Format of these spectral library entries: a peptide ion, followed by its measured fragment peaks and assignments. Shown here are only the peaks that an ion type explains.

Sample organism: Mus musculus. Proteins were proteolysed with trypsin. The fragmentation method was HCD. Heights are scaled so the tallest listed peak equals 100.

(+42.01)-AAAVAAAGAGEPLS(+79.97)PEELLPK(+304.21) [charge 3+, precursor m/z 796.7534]
167.082; 4 <b_2-H2O>,
185.092; 24 <b_2>,
227.104; 4 <internal-EP>,
256.130; 42 <b_3>,
274.690; 9 <y_2++>,
305.215; 5 <tag ion>,
355.198; 41 <b_4>,
426.236; 43 <b_5>,
451.321; 34 <y_1>,
497.273; 21 <b_6>,
548.374; 100 <y_2>,
568.309; 5 <b_7>,
625.330; 6 <b_8>,
661.459; 7 <y_3>
Certainty: 0.99

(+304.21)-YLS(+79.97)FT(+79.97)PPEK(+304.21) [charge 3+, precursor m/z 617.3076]
120.081; 8 <imm F>,
136.076; 5 <imm Y>,
305.215; 14 <tag ion>,
339.212; 35 <y_3++>,
387.738; 51 <y_4++>,
429.257; 5 <y_5-H3PO4++>,
440.283; 10 <a_1>,
451.321; 60 <y_1>,
468.278; 47 <b_1>,
553.368; 6 <a_2>,
562.352; 7 <y_2-H2O>,
580.363; 29 <y_2>,
581.363; 42 <b_2>,
650.384; 15 <b_3-H3PO4>,
677.416; 100 <y_3>,
774.469; 17 <y_4>,
797.453; 16 <b_4-H3PO4>,
978.466; 4 <b_5-H3PO4>
Certainty: 0.99